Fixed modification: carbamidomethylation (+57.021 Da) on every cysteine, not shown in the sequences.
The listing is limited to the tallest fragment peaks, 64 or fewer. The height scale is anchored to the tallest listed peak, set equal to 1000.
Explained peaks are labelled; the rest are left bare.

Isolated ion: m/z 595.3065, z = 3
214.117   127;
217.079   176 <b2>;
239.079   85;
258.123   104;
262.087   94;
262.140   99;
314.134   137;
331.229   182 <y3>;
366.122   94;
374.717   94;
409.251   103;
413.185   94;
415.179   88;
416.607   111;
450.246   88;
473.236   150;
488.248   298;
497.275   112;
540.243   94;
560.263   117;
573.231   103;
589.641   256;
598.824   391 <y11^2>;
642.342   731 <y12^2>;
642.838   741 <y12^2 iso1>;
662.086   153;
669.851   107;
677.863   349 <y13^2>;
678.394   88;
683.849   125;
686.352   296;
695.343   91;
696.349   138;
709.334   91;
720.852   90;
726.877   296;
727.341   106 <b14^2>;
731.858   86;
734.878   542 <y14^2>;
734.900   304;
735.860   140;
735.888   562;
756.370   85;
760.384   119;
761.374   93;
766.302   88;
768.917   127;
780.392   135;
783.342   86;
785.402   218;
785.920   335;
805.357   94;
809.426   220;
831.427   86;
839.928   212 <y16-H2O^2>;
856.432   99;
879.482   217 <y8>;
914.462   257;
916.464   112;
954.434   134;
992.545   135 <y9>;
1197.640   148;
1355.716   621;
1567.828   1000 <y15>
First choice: SEVNASGFLGYRGDIAK, probability 99%
Mods: none | Molecular formula: C78H122N22O26 | Calculated monoisotopic mass: 1782.8901 Da | Mass error: +4.3 ppm | Matched intensity: 37% | Cleavages seen: 8 of 16 | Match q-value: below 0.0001 | Source protein: TonB-linked outer membrane protein, SusC/RagA family (SAMN05444388_12128, A0A1M5VZ16) | Protein positions: 525-541 | Organism: Flavobacterium johnsoniae

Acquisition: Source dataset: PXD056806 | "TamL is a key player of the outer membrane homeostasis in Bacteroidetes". The sample comes from Flavobacterium johnsoniae. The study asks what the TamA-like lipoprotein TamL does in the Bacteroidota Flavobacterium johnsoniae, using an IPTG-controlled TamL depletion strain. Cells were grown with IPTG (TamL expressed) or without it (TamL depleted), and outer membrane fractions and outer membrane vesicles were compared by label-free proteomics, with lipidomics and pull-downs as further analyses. Recorded for this sample: medium: CYE medium. Enzyme used for proteolysis: trypsin. Instrument for these spectra: timsTOF Pro.